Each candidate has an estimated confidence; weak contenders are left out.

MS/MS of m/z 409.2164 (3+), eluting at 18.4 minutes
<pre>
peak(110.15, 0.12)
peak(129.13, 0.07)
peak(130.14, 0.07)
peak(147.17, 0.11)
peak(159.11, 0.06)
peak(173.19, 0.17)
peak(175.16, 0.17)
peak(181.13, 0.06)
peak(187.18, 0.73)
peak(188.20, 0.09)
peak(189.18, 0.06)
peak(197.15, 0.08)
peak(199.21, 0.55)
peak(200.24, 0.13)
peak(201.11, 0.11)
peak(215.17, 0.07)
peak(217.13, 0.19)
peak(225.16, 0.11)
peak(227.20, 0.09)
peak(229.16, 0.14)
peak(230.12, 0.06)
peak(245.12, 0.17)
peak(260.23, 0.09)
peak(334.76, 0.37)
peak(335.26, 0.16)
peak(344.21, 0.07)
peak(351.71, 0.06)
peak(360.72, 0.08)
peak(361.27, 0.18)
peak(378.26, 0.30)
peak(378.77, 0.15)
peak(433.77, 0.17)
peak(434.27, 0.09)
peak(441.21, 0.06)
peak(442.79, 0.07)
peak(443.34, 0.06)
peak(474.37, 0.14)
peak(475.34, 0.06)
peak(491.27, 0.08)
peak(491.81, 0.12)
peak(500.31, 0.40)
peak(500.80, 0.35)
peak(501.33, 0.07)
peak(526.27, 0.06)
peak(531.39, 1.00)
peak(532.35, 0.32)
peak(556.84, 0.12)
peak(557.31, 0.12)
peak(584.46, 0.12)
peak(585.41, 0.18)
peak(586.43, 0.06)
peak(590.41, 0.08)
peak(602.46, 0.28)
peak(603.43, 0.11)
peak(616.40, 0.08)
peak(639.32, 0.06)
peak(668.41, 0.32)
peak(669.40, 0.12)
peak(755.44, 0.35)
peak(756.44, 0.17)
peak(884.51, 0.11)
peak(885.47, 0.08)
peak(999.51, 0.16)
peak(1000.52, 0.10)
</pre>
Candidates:
1. IIDESHGIWR | high, 99%
PTMs: none
Molecular formula: C55H84N16O16
Precursor mass error: +1.8 ppm
Explained intensity: 53%
Cleavages seen: 9 of 9
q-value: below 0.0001
Organism: Nitrosopumilus maritimus
Order taken from the database: none
Fragment annotation:
175.16  y1
361.27  y2
181.13  y2^2
474.37  y3
531.39  y4
668.41  y5
334.76  y5^2
755.44  y6
378.26  y6^2
884.51  y7
442.79  y7^2
999.51  y8
500.31  y8^2
556.84  y9^2
227.20  b2
526.27  b9^2
344.21  y2-NH3
491.27  y8-H2O^2
199.21  a2
110.15  immonium H
159.11  immonium W
475.34  y3 M+1
532.35  y4 M+1
669.40  y5 M+1
756.44  y6 M+1
885.47  y7 M+1
1000.52  y8 M+1

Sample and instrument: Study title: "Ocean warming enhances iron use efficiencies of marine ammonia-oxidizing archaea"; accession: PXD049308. Sample: Nitrosopumilus maritimus SCM1. Recorded for this sample: strain: SCM1; material: whole cells; medium: trace metal clean medium with 1 mM ammonia. The digestion used trypsin. Data were collected on Orbitrap Fusion. Low-resolution MS/MS; allow 0.5 m/z on fragment masses.